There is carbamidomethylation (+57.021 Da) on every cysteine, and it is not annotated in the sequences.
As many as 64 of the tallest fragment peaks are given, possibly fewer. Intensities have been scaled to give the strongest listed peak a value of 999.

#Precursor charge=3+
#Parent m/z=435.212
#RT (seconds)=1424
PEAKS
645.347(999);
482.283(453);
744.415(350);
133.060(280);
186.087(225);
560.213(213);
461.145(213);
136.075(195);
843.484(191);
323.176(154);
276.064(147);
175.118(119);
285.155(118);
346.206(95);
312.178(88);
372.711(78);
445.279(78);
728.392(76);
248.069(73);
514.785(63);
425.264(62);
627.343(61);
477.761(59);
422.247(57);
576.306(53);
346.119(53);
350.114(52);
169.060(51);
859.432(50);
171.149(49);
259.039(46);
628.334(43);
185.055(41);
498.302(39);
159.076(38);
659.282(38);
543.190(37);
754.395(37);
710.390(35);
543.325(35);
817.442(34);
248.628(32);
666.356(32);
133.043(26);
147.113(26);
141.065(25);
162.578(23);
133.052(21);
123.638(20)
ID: DCGQVVYGLHR - 0.99
Mods: only the fixed ones | Elemental formula: C55H86N18O17S | Bond coverage: 8 of 10 | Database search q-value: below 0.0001 | Protein: Large ribosomal subunit protein bL27 (rpmA, A0A0D8FYG4) | Position in protein: 63-73 | Measured neutral mass: 1302.614 Da | Order taken from the database: D1-C2, G3-Q4
Fragment annotation: 133.043 (Imm-C(cam)); 136.075 (Imm-Y); 175.118 (y_1); 186.087 (int GQ); 248.069 (a_2); 276.064 (b_2); 285.155 (int GQV); 312.178 (y_2); 323.176 (y_5++); 346.119 (int CGQ); 372.711 (y_6++); 422.247 (y_7++); 425.264 (y_3); 461.145 (b_4); 477.761 (y_8-NH3++); 482.283 (y_4); 514.785 (y_9++); 543.190 (b_5-NH3); 560.213 (b_5); 645.347 (y_5); 659.282 (b_6); 744.415 (y_6); 843.484 (y_7)
Likely also present: IRVEETMVGAAK (3+), giving 147.113 (y_1); 346.206 (y_4); 445.279 (y_5); 498.302 (b_4); 627.343 (b_5); 728.392 (b_6); 859.432 (b_7)

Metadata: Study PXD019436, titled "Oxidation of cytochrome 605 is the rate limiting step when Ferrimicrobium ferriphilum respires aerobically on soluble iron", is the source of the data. Origin (species): Ferrimicrobium acidiphilum DSM 19497. Sample details: strain: DSM 19497; material: cells. Protein cleavage by trypsin. Fragmentation was carried out by HCD, with Orbitrap Fusion as the instrument.